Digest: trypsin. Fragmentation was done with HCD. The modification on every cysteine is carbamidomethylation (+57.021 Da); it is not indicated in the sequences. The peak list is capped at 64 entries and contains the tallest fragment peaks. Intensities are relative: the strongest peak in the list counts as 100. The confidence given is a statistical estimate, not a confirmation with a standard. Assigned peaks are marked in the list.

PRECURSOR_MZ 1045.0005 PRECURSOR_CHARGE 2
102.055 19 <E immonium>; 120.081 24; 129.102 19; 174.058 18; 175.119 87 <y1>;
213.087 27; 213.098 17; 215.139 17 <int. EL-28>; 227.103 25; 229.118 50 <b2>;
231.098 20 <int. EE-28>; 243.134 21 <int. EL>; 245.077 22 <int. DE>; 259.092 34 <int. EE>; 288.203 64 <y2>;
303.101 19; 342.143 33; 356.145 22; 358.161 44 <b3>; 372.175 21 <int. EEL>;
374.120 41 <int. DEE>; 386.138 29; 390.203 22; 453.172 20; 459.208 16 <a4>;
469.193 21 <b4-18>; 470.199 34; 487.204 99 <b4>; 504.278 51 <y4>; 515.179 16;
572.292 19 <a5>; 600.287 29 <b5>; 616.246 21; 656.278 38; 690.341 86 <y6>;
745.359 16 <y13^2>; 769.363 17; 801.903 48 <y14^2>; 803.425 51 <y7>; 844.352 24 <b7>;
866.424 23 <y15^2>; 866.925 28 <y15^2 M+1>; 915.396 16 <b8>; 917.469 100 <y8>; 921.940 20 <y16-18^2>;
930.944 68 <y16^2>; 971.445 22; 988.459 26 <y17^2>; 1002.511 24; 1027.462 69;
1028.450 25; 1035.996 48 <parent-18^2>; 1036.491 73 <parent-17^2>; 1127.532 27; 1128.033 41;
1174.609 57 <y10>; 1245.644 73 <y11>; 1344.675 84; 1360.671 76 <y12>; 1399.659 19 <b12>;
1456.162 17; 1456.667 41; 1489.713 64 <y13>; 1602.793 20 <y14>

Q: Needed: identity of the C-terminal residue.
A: Arginine (R)

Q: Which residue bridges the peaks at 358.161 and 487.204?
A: The spacing comes out at 129.043. That corresponds to glutamate (E), residue mass 129.043.

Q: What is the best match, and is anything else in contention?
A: LDEELEDAEKNLGESEIR
Reliability: very high

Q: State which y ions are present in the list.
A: y1, y2, y4, y6, y7, y8, y10, y11, y12, y13, y14, y15, y16 and y17.

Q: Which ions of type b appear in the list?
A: b2, b3, b4, b5, b7, b8 and b12.